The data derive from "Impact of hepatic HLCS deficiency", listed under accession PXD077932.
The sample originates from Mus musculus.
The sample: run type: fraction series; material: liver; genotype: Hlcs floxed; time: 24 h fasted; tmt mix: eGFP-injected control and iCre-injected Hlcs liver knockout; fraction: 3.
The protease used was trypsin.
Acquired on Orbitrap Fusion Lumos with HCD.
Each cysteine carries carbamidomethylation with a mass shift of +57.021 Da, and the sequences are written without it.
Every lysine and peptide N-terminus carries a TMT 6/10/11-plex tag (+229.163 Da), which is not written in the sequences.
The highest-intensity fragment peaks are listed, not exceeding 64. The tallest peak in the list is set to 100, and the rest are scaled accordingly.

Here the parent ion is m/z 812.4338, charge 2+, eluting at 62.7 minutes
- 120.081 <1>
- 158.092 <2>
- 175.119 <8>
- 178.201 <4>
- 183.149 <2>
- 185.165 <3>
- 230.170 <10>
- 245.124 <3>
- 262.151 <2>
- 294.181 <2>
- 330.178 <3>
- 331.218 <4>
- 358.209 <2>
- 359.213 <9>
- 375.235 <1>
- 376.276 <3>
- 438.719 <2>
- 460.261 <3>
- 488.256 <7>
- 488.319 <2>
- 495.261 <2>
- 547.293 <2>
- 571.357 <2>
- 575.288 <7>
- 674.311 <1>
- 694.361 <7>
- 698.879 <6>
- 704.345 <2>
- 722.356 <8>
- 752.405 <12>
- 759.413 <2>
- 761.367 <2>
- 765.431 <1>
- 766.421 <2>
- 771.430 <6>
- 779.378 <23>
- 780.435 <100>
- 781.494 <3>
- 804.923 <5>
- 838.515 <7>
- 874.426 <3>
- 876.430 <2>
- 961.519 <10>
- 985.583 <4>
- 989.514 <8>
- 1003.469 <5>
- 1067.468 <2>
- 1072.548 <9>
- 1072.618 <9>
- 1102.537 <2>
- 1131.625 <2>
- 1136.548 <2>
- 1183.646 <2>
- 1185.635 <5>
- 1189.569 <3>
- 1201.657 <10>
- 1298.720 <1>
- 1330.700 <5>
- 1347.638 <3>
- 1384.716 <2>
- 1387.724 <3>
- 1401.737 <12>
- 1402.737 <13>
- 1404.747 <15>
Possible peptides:
#1 EESFGPIM[Oxidation]IISR	very high
PTMs: oxidation on M8
Molecular formula: C69[13C]4H119N16[15N]O22S
Theoretical neutral mass: 1622.8541 Da
Cleavages seen: 11 of 11
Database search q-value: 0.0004
Protein match: Cytosolic 10-formyltetrahydrofolate dehydrogenase (Aldh1l1, Q8R0Y6)
Residues whose order the peaks leave open: none
Peak assignments:
780.44  prec-64^2
779.38  b5
961.52  a7
1201.66  y11-64
230.17  whole tag
1072.55  b8-64
1072.62  y10-64
359.21  b1
989.51  b7
175.12  y1
722.36  b4
694.36  a4
488.26  b2
575.29  b3
838.52  y8-64
1185.64  b9-64
331.22  a1
985.58  y9-64
460.26  a2
245.12  y2-17
781.49  y7-64
876.43  b6
488.32  y4
1136.55  b8
547.29  a3
262.15  y2
704.35  b4-18
158.09  y1-17
358.21  y3-17
761.37  b5-18
571.36  y5-64
120.08  imm F
1298.72  b10-64
375.24  y3